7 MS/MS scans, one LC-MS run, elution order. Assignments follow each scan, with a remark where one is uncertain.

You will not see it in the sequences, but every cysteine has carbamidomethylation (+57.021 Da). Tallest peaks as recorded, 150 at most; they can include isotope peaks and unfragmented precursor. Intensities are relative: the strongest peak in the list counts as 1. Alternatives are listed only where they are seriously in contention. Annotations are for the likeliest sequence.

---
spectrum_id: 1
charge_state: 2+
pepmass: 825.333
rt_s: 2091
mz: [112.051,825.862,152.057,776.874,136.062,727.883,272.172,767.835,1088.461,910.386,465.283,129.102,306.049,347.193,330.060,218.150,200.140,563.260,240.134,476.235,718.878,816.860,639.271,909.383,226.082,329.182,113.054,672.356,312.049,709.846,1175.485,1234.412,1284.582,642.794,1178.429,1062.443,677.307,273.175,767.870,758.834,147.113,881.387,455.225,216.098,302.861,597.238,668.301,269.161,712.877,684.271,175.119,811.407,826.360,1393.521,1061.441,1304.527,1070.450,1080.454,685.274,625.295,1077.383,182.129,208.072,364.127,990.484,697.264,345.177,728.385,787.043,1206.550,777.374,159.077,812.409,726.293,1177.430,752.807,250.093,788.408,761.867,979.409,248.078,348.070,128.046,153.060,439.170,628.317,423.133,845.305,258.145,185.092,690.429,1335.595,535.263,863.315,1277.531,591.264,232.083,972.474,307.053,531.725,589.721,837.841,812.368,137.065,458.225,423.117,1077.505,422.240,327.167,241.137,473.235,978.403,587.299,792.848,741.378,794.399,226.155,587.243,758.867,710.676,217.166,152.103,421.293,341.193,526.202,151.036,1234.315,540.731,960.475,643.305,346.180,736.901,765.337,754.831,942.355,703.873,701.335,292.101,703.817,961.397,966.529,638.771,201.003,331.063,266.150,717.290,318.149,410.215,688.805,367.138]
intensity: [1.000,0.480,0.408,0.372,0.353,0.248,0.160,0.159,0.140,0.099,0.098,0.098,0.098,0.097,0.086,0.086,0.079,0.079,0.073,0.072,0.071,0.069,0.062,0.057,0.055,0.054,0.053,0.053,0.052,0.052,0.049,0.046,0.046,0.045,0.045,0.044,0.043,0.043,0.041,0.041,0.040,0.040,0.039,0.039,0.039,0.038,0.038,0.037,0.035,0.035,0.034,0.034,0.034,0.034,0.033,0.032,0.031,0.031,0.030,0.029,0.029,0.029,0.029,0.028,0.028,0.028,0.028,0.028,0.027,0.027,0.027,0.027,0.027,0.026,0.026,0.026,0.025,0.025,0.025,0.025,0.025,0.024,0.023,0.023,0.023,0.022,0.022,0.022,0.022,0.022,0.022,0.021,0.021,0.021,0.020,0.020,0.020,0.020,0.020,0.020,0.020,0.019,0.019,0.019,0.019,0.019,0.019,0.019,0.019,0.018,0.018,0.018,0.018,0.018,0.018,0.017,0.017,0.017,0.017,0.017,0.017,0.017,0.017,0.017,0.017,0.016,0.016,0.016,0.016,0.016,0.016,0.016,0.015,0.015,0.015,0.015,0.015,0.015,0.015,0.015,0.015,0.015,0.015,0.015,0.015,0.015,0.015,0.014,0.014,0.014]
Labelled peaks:
ion	m/z
y(2)	272.172
b(3)-H2O	240.134
y(8)	909.383
y(2) 13C	273.175
b(5)-H2O	455.225
y(5)	597.238
y(6)	684.271
y(1)	175.119
y(8)-H3PO4	811.407
y(6) 13C	685.274
b(4)	345.177
b(2)	159.077
y(8)-H3PO4 13C	812.409
y(10)	1177.430
y(3)	439.170
b(3)	258.145
b(4)-H2O	327.167
b(3)-H2O 13C	241.137
b(5)	473.235
y(9)-H3PO4	978.403
y(3)-H3PO4	341.193
y(4)	526.202
b(7)-H3PO4	643.305
Best candidate: ASVSQTS(ph)PQSASS(ph)PR [0.50]; or ASVSQT(ph)SPQSASS(ph)PR [0.35]
The fragments leave the site open.
Source protein: RB1-inducible coiled-coil protein 1 (RB1CC1, Q8TDY2)

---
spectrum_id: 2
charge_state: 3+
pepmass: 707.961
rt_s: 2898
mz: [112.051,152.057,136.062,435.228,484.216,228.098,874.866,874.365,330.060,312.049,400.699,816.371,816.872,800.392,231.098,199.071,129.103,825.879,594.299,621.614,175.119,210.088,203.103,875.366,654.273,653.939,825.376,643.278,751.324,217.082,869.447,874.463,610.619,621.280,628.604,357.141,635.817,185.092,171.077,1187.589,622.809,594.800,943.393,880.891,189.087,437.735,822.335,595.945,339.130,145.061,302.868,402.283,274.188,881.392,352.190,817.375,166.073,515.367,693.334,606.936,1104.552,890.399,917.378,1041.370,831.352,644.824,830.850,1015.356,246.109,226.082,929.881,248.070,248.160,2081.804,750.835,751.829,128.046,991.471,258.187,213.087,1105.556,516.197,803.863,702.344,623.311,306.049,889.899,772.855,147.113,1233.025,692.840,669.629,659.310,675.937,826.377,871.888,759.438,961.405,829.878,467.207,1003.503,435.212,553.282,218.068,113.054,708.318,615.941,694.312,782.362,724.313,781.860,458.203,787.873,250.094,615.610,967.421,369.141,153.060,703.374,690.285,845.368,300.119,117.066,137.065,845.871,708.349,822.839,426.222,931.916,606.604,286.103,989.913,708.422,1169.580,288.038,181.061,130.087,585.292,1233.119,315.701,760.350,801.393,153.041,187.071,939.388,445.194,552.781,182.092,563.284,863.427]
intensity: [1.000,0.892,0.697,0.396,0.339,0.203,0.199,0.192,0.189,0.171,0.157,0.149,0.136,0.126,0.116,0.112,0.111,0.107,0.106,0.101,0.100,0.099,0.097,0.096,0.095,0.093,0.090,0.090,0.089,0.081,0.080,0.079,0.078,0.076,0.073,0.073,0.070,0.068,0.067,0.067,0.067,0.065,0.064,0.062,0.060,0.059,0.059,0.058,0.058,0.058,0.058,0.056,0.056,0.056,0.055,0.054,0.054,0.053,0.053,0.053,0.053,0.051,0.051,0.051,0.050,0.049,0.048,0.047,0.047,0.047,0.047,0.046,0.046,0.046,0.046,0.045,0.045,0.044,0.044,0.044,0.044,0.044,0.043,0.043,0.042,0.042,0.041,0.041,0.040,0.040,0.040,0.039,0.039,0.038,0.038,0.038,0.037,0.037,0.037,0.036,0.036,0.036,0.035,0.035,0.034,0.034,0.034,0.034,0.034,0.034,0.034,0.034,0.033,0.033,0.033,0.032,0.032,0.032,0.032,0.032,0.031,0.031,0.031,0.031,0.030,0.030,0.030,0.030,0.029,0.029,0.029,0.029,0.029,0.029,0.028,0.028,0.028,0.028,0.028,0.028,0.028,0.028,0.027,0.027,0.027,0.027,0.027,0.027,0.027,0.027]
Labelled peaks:
ion	m/z
b(3)-H2O	228.098
y(14)^2+ 13C	874.866
y(14)^2+	874.365
y(14)-H3PO4^2+ 13C	825.879
y(10)-H3PO4^2+	594.299
y(1)	175.119
y(14)^2+ 13C2	875.366
y(14)-H3PO4^2+	825.376
y(7)	874.463
b(4)-H2O	357.141
y(10)-H3PO4	1187.589
y(10)-H3PO4^2+ 13C	594.800
y(7)^2+	437.735
y(13)-NH3^2+	822.335
b(2)	145.061
y(3)	402.283
y(2)	274.188
y(4)	515.367
y(9)	1104.552
y(15)-H3PO4^2+ 13C	890.399
y(13)^2+ 13C	831.352
y(11)-H3PO4^2+	644.824
y(13)^2+	830.850
b(3)	246.109
y(15)-H2O^2+	929.881
y(12)^2+	750.835
y(4)^2+	258.187
y(9) 13C	1105.556
y(15)-H3PO4^2+	889.899
y(14)-H3PO4^2+ 13C2	826.377
y(6)	759.438
y(8)	1003.503
y(9)^2+ 13C	553.282
y(13)-H3PO4^2+ 13C	782.362
y(13)-H3PO4^2+	781.860
a(2)	117.066
y(13)-NH3^2+ 13C	822.839
y(5)^2+	315.701
y(9)^2+	552.781
Best candidate: GSTESCNTT(ph)TEDEDLKVR [0.95]
Molecular formula: C79H133N24O40PS; Bonds covered: 14 of 17; Source protein: Isoform 5 of Calcium/calmodulin-dependent protein kinase type II subunit gamma (CAMK2G, Q13555-5); Stretches of unproven order: G1-S2, N7-T9

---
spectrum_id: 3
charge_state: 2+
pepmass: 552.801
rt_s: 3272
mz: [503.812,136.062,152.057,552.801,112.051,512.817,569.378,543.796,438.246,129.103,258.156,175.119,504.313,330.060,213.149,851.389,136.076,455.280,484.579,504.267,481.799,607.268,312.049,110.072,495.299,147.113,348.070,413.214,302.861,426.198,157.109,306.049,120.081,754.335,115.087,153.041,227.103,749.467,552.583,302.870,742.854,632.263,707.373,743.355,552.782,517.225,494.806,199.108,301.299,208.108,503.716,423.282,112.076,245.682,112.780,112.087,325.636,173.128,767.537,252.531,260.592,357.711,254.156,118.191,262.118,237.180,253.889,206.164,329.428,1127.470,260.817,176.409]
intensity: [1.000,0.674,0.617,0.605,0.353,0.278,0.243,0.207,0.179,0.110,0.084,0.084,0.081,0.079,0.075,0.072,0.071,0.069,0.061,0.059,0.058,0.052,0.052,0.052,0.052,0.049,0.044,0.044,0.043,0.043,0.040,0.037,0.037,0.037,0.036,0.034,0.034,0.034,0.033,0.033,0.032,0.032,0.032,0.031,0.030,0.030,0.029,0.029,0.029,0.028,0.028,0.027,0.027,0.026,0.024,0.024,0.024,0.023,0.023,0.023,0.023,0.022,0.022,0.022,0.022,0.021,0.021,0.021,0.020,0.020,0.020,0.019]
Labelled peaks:
ion	m/z
prec-H3PO4^2+	503.812
prec^2+	552.801
y(5)	569.378
prec-H2O^2+	543.796
b(4)-H3PO4	438.246
b(2)	258.156
y(1)	175.119
prec-H3PO4^2+ 13C	504.313
y(1)-H2O	157.109
y(7)-H3PO4	749.467
Imm-R-NH3	112.087
Best candidate: RTPT(ph)PLALR [0.90]
Molecular formula: C45H82N15O15P; Bonds covered: 3 of 8; Source protein: Ankyrin-1 (ANK1, P16157); Stretches of unproven order: R1-T2, P3-T4, P5-L8

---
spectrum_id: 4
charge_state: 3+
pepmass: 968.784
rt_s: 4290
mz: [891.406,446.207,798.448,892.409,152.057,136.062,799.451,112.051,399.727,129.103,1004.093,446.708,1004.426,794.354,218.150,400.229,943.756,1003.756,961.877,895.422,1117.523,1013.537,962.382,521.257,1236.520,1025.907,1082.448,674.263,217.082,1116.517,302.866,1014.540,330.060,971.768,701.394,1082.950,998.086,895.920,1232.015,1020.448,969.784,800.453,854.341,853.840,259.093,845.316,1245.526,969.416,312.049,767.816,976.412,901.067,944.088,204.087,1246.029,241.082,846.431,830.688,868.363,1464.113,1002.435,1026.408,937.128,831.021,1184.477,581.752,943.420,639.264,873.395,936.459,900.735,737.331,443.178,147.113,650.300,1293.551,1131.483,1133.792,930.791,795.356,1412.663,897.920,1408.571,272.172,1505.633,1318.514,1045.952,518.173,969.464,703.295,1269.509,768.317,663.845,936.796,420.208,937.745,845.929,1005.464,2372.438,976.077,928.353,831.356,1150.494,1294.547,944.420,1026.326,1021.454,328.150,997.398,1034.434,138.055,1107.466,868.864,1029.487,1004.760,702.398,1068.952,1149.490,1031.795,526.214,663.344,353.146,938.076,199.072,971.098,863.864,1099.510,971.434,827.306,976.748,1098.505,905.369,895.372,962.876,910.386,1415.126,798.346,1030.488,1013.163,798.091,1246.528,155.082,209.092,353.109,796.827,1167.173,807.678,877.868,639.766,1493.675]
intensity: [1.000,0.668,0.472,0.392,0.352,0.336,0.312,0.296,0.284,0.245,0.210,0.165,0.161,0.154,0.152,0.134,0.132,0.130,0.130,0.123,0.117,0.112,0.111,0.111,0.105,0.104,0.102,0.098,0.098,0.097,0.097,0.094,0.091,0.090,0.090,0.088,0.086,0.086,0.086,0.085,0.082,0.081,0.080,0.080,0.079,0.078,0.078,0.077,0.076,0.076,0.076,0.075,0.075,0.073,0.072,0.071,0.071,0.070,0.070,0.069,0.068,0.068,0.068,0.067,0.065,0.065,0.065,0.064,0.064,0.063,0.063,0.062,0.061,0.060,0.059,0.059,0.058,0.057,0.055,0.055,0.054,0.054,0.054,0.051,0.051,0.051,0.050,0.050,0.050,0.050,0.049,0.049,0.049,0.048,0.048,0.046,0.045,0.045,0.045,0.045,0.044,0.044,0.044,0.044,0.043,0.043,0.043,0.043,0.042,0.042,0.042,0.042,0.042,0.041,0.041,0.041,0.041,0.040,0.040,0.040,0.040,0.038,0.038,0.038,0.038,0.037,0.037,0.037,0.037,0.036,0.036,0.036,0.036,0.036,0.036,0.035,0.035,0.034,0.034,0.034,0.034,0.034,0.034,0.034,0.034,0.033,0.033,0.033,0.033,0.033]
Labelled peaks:
ion	m/z
y(8)	798.448
y(26)^3+	892.409
y(8) 13C	799.451
y(8)^2+	399.727
y(8)^2+ 13C	400.229
b(11) 13C	1117.523
y(10)	1013.537
b(11)	1116.517
y(10) 13C	1014.540
y(7)	701.394
y(8) 13C2	800.453
y(17)-H3PO4^2+ 13C	846.431
b(14)	1412.663
y(13)^2+ 13C	663.845
y(17)-H3PO4^2+	845.929
b(3)-NH3	328.150
b(10)	1029.487
y(7) 13C	702.398
y(13)^2+	663.344
b(11)-H2O 13C	1099.510
b(11)-H2O	1098.505
b(10) 13C	1030.488
Best candidate: TKDQPDGSSLSPAQS(ph)PSQSQPPAASSLR [0.85]
Molecular formula: C116H191N36O49P; Bonds covered: 8 of 27; Source protein: Myosin phosphatase Rho-interacting protein (MPRIP, Q6WCQ1); Stretches of unproven order: T1-K2, D3-L10, P12-Q14, P16-Q18, S19-Q20, P22-R28

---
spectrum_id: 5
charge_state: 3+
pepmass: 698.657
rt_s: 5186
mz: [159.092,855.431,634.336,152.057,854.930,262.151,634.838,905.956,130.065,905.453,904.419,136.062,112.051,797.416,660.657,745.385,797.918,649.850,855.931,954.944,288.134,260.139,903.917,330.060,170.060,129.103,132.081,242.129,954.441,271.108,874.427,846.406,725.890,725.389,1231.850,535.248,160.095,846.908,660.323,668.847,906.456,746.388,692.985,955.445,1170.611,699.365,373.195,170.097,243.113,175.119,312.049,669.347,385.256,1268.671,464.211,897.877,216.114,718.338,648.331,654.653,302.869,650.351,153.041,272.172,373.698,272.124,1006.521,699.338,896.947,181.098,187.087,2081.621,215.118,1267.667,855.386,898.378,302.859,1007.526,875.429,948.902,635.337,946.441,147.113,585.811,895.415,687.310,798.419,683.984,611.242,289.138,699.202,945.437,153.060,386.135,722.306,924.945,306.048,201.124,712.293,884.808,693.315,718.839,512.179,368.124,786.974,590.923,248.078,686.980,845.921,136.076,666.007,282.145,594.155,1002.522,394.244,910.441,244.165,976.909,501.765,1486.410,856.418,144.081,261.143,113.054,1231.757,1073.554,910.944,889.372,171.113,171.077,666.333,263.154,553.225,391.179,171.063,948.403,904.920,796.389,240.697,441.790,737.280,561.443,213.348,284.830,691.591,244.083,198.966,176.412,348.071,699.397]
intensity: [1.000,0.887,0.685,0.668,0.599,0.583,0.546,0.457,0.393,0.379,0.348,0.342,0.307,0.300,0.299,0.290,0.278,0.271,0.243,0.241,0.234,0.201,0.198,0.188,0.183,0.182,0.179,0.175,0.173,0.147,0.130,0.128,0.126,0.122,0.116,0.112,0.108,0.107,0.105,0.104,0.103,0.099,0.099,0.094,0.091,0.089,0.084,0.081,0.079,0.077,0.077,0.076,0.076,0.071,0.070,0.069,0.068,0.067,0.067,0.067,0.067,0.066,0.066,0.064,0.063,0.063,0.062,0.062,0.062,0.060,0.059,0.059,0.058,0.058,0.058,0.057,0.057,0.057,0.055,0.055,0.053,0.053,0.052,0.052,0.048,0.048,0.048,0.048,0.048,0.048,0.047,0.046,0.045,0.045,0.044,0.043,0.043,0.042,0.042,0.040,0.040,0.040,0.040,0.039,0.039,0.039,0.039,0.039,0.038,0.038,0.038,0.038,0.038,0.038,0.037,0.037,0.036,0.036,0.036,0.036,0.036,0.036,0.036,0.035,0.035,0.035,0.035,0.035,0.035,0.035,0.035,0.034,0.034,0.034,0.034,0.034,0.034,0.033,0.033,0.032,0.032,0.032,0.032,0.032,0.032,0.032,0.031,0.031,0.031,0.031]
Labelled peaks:
ion	m/z
Imm-W	159.092
y(17)-H3PO4^2+ 13C	855.431
y(12)^2+	634.336
y(17)-H3PO4^2+	854.930
y(2)	262.151
y(12)^2+ 13C	634.838
y(18)-H3PO4^2+ 13C	905.956
y(18)-H3PO4^2+	905.453
y(17)^2+ 13C	904.419
y(16)-H3PO4^2+	797.416
y(7)	745.385
y(16)-H3PO4^2+ 13C	797.918
y(17)-H3PO4^2+ 13C2	855.931
y(18)^2+ 13C	954.944
b(2)	288.134
a(2)	260.139
y(17)^2+	903.917
y(18)^2+	954.441
y(8)	874.427
y(16)^2+	846.406
y(14)-H3PO4^2+ 13C	725.890
y(14)-H3PO4^2+	725.389
y(5)	535.248
Imm-W 13C	160.095
y(16)^2+ 13C	846.908
y(13)-H3PO4^2+	668.847
y(18)-H3PO4^2+ 13C2	906.456
y(7) 13C	746.388
prec-NH3^3+	692.985
y(18)^2+ 13C2	955.445
y(11)	1170.611
y(7)^2+	373.195
y(1)	175.119
y(13)-H3PO4^2+ 13C	669.347
y(12) 13C	1268.671
y(4)	464.211
y(6)	648.331
y(7)^2+ 13C	373.698
y(12)	1267.667
y(8) 13C	875.429
y(12)^2+ 13C2	635.337
y(11)^2+	585.811
y(16)-H3PO4^2+ 13C2	798.419
b(2) 13C	289.138
y(18)-H2O^2+	945.437
int(SL)	201.124
prec-NH3^3+ 13C	693.315
int(SLS(ph))	368.124
y(9)	1002.522
int(PPAK)	394.244
y(9)^2+	501.765
y(8)-H2O	856.418
a(2) 13C	261.143
y(10)	1073.554
y(2) 13C	263.154
y(17)^2+ 13C2	904.920
Best candidate: WTDGSLS(ph)PPAKEPLASDSR [0.99]
Molecular formula: C87H137N24O34P; Bonds covered: 14 of 18; Source protein: Rho guanine nucleotide exchange factor 11 (ARHGEF11, O15085); Stretches of unproven order: G4-S7, S16-D17

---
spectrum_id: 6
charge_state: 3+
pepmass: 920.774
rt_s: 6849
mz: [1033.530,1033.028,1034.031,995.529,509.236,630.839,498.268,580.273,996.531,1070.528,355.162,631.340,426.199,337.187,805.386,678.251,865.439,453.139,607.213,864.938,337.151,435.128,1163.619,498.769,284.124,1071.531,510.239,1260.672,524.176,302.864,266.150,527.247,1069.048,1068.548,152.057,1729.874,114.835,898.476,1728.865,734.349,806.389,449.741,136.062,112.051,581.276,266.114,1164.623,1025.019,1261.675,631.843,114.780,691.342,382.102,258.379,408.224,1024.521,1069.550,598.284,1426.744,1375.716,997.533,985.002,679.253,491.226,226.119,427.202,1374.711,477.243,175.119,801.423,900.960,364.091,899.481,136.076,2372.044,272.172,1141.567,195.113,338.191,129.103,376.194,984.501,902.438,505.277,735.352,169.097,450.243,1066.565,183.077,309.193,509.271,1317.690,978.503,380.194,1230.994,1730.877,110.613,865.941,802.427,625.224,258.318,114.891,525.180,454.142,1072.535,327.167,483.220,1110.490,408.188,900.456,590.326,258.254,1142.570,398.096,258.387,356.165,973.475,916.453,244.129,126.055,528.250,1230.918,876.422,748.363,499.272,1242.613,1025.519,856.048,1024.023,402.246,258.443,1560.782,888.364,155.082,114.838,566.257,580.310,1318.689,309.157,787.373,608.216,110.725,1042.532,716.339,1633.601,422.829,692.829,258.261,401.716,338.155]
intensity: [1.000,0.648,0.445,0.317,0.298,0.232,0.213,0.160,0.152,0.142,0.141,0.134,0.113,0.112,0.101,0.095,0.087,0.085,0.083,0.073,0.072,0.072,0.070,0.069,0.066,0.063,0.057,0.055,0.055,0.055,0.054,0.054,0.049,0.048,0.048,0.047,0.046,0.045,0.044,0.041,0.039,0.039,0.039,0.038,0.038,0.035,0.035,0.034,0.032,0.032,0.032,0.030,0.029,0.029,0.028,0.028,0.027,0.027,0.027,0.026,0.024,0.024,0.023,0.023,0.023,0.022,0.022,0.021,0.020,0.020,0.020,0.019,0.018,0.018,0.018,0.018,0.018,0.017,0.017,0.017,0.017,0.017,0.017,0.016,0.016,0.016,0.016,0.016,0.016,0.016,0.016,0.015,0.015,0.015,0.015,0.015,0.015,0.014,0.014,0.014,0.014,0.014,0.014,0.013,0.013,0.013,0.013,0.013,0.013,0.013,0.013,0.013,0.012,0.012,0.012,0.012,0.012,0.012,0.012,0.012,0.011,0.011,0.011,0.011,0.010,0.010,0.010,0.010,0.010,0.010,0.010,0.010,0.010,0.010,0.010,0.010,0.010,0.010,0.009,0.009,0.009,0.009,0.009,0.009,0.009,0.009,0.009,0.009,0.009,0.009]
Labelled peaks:
ion	m/z
y(22)^2+ 13C	1033.530
y(22)^2+	1033.028
y(22)^2+ 13C2	1034.031
y(9)	995.529
y(12)^2+	630.839
y(9)^2+	498.268
y(9) 13C	996.531
b(4)-H3PO4	355.162
y(12)^2+ 13C	631.340
b(5)-H3PO4	426.199
int(APPA)	337.187
b(7)-H2O	678.251
y(18)^2+ 13C	865.439
b(4)	453.139
b(6)-H2O	607.213
y(18)^2+	864.938
b(4)-H2O	435.128
y(11)	1163.619
y(9)^2+ 13C	498.769
b(3)-H3PO4	284.124
y(12)	1260.672
b(5)	524.176
int(APP)	266.150
b(6)-H3PO4	527.247
y(23)^2+ 13C	1069.048
y(23)^2+	1068.548
y(18) 13C	1729.874
y(8)	898.476
y(18)	1728.865
y(8)^2+	449.741
y(11) 13C	1164.623
y(22)-NH3^2+ 13C	1025.019
y(12) 13C	1261.675
y(12)^2+ 13C2	631.843
b(3)	382.102
int(PAAPA)	408.224
y(22)-NH3^2+	1024.521
y(23)^2+ 13C2	1069.550
b(7)-H3PO4	598.284
y(14) 13C	1375.716
y(9) 13C2	997.533
y(21)^2+ 13C	985.002
b(7)-H2O 13C	679.253
int(PAG)	226.119
b(5)-H3PO4 13C	427.202
y(14)	1374.711
y(4)	477.243
y(1)	175.119
y(7)	801.423
y(19)^2+ 13C	900.960
b(3)-H2O	364.091
y(8) 13C	899.481
int(PP)	195.113
int(APPA) 13C	338.191
y(3)	376.194
y(21)^2+	984.501
int(PPAAPA)	505.277
int(AP)	169.097
y(8)^2+ 13C	450.243
y(10)	1066.565
b(2)-H3PO4	183.077
y(13)	1317.690
y(9)-NH3	978.503
y(18) 13C2	1730.877
y(18)^2+ 13C2	865.941
y(7) 13C	802.427
b(6)	625.224
b(5) 13C	525.180
b(4) 13C	454.142
y(19)^2+	900.456
y(5)	590.326
b(4)-H3PO4 13C	356.165
int(ATA)	244.129
b(6)-H3PO4 13C	528.250
y(9)^2+ 13C2	499.272
y(22)-NH3^2+ 13C2	1025.519
y(22)-H2O^2+	1024.023
y(16)	1560.782
int(GP)	155.082
y(13) 13C	1318.689
int(PPN)	309.157
b(6)-H2O 13C	608.216
Best candidate: (ac)-S(ph)ATAATAPPAAPAGEGGPPAPPPNLTSNR [0.85]; or (ac)-SAT(ph)AATAPPAAPAGEGGPPAPPPNLTSNR [0.10]
The fragments leave the site open.
Molecular formula: C115H183N34O43P; Bonds covered: 21 of 28; Source protein: Vesicle-associated membrane protein 2 (VAMP2, P63027); Stretches of unproven order: S1-T3, P9-A10, P12-A13, G14-E15, P23-N24, S27-N28

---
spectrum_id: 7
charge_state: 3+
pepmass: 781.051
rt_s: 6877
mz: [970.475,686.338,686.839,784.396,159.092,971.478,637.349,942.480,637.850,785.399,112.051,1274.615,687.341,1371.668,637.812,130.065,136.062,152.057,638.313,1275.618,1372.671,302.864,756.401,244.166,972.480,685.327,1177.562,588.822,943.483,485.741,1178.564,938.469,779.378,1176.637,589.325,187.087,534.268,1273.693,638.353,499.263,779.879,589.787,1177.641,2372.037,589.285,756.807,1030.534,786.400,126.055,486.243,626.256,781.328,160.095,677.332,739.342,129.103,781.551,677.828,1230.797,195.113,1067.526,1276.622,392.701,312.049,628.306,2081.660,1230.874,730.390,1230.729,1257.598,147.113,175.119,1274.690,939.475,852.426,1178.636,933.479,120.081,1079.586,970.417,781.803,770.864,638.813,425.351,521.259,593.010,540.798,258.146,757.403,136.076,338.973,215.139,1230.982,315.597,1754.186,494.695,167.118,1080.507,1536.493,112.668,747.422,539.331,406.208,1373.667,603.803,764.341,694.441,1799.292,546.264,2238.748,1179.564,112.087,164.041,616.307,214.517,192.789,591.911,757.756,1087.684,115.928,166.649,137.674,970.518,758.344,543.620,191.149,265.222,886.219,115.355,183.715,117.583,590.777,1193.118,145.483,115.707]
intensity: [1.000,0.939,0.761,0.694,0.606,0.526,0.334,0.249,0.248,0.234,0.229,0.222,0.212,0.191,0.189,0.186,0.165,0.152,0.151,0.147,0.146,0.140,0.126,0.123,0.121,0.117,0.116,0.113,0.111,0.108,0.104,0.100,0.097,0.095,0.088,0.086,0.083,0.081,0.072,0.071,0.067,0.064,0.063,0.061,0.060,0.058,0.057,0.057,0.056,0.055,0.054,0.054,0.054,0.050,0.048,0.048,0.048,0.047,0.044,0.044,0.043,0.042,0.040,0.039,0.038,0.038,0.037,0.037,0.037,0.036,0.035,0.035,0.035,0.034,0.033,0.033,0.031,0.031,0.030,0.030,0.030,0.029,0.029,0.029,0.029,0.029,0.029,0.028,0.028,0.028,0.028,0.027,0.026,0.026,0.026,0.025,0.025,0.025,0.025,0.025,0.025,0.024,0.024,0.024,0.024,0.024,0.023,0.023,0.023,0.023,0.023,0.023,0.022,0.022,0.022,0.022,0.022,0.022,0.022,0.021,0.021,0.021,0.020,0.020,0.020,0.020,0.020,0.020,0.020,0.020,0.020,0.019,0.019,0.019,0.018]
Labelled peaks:
ion	m/z
b(8)	970.475
y(12)^2+	686.338
y(12)^2+ 13C	686.839
b(7)	784.396
Imm-W	159.092
b(8) 13C	971.478
y(12)-H3PO4^2+	637.349
a(8)	942.480
y(12)-H3PO4^2+ 13C	637.850
b(7) 13C	785.399
y(11)	1274.615
y(12)^2+ 13C2	687.341
y(12)	1371.668
y(11)^2+	637.812
y(11)^2+ 13C	638.313
y(11) 13C	1275.618
y(12) 13C	1372.671
a(7)	756.401
y(2)	244.166
b(8) 13C2	972.480
b(6)	685.327
y(10)	1177.562
y(11)-H3PO4^2+	588.822
a(8) 13C	943.483
b(8)^2+	485.741
y(10) 13C	1178.564
y(13)^2+	779.378
y(11)-H3PO4	1176.637
y(11)-H3PO4^2+ 13C	589.325
b(9)^2+	534.268
y(12)-H3PO4	1273.693
y(12)-H3PO4^2+ 13C2	638.353
b(4)	499.263
y(13)^2+ 13C	779.879
y(10)^2+ 13C	589.787
y(11)-H3PO4 13C	1177.641
y(10)^2+	589.285
b(7) 13C2	786.400
b(8)^2+ 13C	486.243
y(5)	626.256
Imm-W 13C	160.095
y(12)-H2O^2+	677.332
y(6)	739.342
y(1)-H2O	129.103
y(12)-H2O^2+ 13C	677.828
int(PP)	195.113
b(9)	1067.526
y(11) 13C2	1276.622
b(7)^2+	392.701
b(5)	628.306
y(13)-H3PO4^2+	730.390
y(11)-NH3	1257.598
y(1)	147.113
y(12)-H3PO4 13C	1274.690
y(7)	852.426
y(11)-H3PO4 13C2	1178.636
y(10)-H3PO4	1079.586
y(13)-NH3^2+	770.864
y(11)^2+ 13C2	638.813
a(7) 13C	757.403
int(PP-CO)	167.118
y(9)	1080.507
int(PPPN)	406.208
y(12) 13C2	1373.667
y(10) 13C2	1179.564
Imm-R-NH3	112.087
Best candidate: RQVDEGVWPPPNNLLSQS(ph)PK [0.75]; or RQVDEGVWPPPNNLLS(ph)QSPK [0.20]
The fragments leave the site open.
Source protein: SRC kinase signaling inhibitor 1 (SRCIN1, Q9C0H9)

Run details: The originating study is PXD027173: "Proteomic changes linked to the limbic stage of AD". Sample species: Homo sapiens. Experimental condition: material: brain tissue, entorhinal cortex; clinical group: Alzheimer's disease (Braak stage III-IV); extract: Fe(III)-IMAC phosphopeptide enrichment. Enzyme used for proteolysis: trypsin. MS instrument: Q Exactive HF | fragmentation: HCD.